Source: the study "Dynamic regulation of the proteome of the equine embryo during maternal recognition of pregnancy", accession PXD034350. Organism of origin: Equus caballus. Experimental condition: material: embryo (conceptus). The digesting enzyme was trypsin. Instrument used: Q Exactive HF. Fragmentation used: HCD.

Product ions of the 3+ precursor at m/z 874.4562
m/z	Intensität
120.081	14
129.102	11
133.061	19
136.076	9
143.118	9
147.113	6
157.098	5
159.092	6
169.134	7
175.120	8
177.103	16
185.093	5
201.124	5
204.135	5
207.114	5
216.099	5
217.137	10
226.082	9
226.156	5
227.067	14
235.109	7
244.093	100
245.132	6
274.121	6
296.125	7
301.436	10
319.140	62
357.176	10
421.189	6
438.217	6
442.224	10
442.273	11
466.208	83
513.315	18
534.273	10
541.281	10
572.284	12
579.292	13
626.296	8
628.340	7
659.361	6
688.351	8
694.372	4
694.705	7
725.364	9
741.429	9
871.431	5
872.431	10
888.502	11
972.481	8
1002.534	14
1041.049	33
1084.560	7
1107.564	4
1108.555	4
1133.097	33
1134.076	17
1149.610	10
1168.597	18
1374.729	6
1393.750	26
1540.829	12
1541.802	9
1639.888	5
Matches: unidentified